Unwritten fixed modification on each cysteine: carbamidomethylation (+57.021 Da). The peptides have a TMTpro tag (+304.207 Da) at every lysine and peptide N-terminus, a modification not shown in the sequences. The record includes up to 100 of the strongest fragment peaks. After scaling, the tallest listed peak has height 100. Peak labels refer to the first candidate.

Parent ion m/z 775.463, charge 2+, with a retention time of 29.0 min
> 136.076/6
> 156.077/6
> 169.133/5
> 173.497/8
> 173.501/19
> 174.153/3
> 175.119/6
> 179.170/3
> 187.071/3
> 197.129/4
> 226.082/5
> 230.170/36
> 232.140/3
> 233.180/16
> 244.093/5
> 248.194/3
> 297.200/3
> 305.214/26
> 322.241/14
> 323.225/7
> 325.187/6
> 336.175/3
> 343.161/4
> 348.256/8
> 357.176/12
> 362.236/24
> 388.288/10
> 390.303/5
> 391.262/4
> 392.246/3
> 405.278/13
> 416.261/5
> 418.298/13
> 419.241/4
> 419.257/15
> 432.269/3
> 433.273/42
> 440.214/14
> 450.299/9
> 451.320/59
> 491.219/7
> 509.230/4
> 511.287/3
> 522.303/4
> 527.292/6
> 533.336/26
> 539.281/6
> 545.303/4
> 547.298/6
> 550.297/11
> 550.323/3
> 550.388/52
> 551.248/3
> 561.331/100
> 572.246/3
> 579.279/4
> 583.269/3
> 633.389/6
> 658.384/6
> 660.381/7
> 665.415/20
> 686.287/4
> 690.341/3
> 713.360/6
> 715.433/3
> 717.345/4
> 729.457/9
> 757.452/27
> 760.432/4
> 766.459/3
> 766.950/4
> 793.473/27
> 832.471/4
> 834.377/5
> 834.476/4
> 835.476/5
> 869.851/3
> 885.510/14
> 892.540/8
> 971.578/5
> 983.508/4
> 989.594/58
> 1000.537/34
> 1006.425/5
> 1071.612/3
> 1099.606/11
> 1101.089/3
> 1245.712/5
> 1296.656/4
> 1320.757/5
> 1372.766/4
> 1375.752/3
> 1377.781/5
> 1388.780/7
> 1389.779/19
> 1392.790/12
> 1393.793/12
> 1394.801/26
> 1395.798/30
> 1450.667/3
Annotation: 169.133 (internal PV-CO), 197.129 (internal PV), 244.093 (internal QD), 305.214 (intact tag), 325.187 (internal QPV), 343.161 (internal VQD), 362.236 (b(1)), 405.278 (a(2)), 433.273 (b(2)), 440.214 (internal PVQD), 451.320 (y(1)), 533.336 (a(3)), 539.281 (internal PVQDV), 550.323 (y(7)-H2O^2+), 550.388 (y(2)), 561.331 (b(3)), 658.384 (b(4)), 665.415 (y(3)), 729.457 (a(5)), 757.452 (b(5)), 766.459 (parent-H2O^2+), 766.950 (parent-NH3^2+), 793.473 (y(4)), 885.510 (b(6)), 892.540 (y(5)), 971.578 (y(6)-H2O), 983.508 (b(7)-NH3), 989.594 (y(6)), 1000.537 (b(7)), 1071.612 (a(8)), 1099.606 (b(8))
Possible identities:
- GAQPVQDVK | very high, 99%
Modifications: only the fixed ones
Formula: C56[13C]14H118N14[15N]4O20
Theoretical neutral mass: 1548.9121 Da
Matched intensity: 56%
Cleavages seen: 8 of 8
Protein match: Rab9 effector protein with kelch motifs (Rabepk, Q4V8F4)
Observed mass: 1548.911 Da

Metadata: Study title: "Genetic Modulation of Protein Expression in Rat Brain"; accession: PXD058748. The biological material was derived from Rattus norvegicus. Sample details: material: whole brain. The protein sample was treated with trypsin for digestion. The spectra come from Orbitrap Fusion, and fragmentation was by HCD.